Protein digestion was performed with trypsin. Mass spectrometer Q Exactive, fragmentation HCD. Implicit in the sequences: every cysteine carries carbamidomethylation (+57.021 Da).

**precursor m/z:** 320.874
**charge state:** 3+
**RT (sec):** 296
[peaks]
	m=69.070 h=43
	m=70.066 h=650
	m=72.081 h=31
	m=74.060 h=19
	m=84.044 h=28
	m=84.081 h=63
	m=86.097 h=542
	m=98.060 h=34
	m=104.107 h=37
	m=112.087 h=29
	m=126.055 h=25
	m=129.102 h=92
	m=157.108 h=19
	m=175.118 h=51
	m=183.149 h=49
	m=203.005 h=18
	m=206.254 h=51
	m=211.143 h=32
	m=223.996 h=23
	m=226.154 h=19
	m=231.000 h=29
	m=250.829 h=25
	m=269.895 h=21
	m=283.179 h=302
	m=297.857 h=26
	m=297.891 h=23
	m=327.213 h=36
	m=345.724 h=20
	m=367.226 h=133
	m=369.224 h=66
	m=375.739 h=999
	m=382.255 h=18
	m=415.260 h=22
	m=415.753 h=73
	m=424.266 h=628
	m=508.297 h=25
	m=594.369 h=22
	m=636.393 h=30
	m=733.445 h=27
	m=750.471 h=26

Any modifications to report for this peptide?
Nope.

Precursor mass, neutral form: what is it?
Computed: 959.600 Da. Method: (m/z − 1.00728) × 3.

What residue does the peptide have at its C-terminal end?
R (arginine).

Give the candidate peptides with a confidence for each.
IPPKRPPR 99%

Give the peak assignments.
70.07: imm P | 84.08: imm K-NH3 | 86.10: imm L/I | 112.09: imm R-NH3 | 157.11: y1-H2O | 175.12: y1 | 183.15: a2 | 211.14: b2 | 226.15: internal PK | 250.83: y6 3+ | 283.18: y7 3+ | 327.21: y5 2+ | 367.23: y6-NH3 2+ | 369.22: y3 | 375.74: y6 2+ | 382.26: internal PKR | 415.75: y7-NH3 2+ | 424.27: y7 2+ | 508.30: y4-NH3 | 636.39: y5-NH3 | 733.45: y6-NH3 | 750.47: y6